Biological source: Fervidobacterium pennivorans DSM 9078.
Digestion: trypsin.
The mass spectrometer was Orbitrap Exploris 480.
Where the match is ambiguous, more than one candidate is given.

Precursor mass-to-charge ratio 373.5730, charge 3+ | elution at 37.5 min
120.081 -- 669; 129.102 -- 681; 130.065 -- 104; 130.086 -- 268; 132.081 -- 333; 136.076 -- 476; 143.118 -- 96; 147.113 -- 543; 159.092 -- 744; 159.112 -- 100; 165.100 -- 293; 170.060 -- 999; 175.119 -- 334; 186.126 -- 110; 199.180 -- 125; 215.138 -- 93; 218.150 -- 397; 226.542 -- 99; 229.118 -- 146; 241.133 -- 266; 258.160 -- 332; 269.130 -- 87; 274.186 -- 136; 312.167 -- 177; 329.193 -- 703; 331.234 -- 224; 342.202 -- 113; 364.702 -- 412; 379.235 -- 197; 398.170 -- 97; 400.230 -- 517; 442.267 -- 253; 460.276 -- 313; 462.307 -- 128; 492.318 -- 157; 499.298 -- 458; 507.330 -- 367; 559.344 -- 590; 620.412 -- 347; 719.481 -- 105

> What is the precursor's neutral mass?
1117.697 Da; that is (m/z − 1.00728) times 3.

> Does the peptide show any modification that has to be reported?
None.

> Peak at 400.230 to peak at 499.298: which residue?
Observed 99.068, residue mass 99.068, matched to valine (V).

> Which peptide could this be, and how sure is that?
1. KPPLAIVAPGR, firm, 99%

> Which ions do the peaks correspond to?
165.10 y3++ | 175.12 y1 | 312.17 y3-NH3 | 329.19 y3 | 379.24 int(PPLA) | 400.23 y4 | 492.32 int(PPLAI) | 499.30 y5 | 507.33 b5 | 620.41 b6 | 719.48 b7

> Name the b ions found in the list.
b5, b6 and b7.

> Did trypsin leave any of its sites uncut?
No missed sites.

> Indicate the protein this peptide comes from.
Phenylalanine--tRNA ligase alpha subunit (pheS, H9UCV2), residues 190 to 200.